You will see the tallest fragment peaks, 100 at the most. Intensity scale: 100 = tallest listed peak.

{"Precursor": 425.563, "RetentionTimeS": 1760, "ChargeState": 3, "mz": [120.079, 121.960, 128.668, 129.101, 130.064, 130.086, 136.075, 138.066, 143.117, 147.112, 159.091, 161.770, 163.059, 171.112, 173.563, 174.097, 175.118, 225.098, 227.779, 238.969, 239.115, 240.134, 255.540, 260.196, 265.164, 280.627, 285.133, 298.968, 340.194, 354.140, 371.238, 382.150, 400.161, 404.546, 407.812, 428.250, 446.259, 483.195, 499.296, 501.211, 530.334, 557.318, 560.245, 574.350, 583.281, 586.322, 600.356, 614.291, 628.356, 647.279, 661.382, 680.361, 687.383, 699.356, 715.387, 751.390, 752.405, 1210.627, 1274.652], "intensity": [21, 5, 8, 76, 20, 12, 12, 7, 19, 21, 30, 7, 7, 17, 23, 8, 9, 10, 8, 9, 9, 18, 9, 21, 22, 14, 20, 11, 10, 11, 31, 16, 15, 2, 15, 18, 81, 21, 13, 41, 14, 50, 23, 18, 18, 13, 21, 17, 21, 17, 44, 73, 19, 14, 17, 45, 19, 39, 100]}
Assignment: HFDTLSKGELK [0.99]
Modifications: none
Theoretical neutral mass: 1273.6667 Da
Bond coverage: 8 of 10
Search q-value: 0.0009
Source protein: Protein S100-A12 (S100A12, P80511)
Observed mass: 1273.667 Da
Cleavage: one end was not made by the enzyme
Assignments: 120.079 F immonium, 129.101 y1-H2O, 130.086 y1-NH3, 147.112 y1, 260.196 y2, 285.133 b2, 382.150 b3-H2O, 400.161 b3, 428.250 y4-H2O, 446.259 y4, 483.195 b4-H2O, 501.211 b4, 574.350 y5, 614.291 b5, 661.382 y6

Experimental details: Species: Homo sapiens. The sample: material: kidney matrix stone; clinical group: nephrolithiasis; extract: guanidine HCl/EDTA protein extract, tryptic digest. Protein digestion was performed with trypsin. These spectra were measured on Orbitrap Fusion.